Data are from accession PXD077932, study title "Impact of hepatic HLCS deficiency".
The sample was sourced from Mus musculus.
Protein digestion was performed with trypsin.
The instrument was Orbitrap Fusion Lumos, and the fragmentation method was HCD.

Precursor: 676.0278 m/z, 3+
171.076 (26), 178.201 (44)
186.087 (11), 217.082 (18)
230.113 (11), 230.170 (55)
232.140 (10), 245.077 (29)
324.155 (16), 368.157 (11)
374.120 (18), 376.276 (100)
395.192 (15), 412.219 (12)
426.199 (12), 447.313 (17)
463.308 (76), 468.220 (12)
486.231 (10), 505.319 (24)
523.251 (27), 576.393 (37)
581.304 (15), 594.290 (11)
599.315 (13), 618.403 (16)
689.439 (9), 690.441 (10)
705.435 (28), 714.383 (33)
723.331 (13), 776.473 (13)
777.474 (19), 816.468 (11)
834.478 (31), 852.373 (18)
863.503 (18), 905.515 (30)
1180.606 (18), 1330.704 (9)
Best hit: TQGGAALPPEAQAEELSK(tmt)
Conf.: 99%
Chemical formula: C84[13C]4H145N22[15N]O31
Calculated monoisotopic mass: 2025.0581 Da
Error: +1.7 ppm
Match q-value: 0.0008
Organism: Mus musculus
Observed mass: 2025.062 Da
Order not fixed by the main ion series: T1-Q2, G3-A6, P9-Q12
Peak assignments: 376.276 (y1) | 463.308 (y2) | 230.170 (tag ion) | 576.393 (y3) | 714.383 (y11++) | 834.478 (y5) | 905.515 (y6) | 705.435 (y4) | 523.251 (internal PPEAQ) | 324.155 (internal PPE) | 581.304 (b7-H2O) | 395.192 (internal PPEA) | 599.315 (b7) | 426.199 (internal PEAQ) | 468.220 (b6-H2O) | 186.087 (internal QG) | 594.290 (internal PPEAQA) | 230.113 (b2) | 816.468 (y5-H2O) | 486.231 (b6) | 1330.704 (y10)